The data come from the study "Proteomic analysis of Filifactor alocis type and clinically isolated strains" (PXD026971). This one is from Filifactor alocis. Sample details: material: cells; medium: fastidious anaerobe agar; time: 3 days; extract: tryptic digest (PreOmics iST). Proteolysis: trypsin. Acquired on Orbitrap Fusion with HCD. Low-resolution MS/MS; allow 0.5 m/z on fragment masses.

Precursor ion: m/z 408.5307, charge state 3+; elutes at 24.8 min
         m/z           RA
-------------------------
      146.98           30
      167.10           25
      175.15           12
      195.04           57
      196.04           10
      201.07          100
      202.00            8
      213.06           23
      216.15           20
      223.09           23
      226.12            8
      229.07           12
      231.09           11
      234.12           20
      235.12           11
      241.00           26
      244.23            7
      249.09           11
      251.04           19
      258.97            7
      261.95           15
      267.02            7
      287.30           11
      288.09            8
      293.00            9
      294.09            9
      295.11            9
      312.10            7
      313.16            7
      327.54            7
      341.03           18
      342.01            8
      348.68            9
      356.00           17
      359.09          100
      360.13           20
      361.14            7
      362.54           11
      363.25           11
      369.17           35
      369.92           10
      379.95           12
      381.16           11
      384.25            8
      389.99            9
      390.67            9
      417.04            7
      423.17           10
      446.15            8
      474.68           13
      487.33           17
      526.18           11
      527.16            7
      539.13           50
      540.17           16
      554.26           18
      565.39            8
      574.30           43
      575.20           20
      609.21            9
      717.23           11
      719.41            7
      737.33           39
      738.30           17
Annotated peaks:
| m/z | ion |
|---|---|
| 146.98 | y1 |
| 261.95 | y2 |
| 359.09 | y3 |
| 487.33 | y4 |
| 574.30 | y5 |
| 258.97 | b2 |
| 539.13 | b9^2 |
| 356.00 | b3-H2O |
| 231.09 | a2 |
| 369.17 | y6^2 or b6^2 |
| 737.33 | y6 or b6 |
| 360.13 | y3 13C |
| 575.20 | y5 13C |
Potential peptides:
1) EEDIYSKPDK - 0.99
Modifications: none
Theoretical neutral mass: 1222.5717 Da
Precursor mass error: -1.2 ppm
Share of listed intensity explained: 36%
Bond coverage: 6 of 9
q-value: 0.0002
Source protein: Cell envelope-like function transcriptional attenuator common domain protein (HMPREF0389_00987, D6GQL2)
Species: Filifactor alocis
Order not fixed by the main ion series: D3-Y5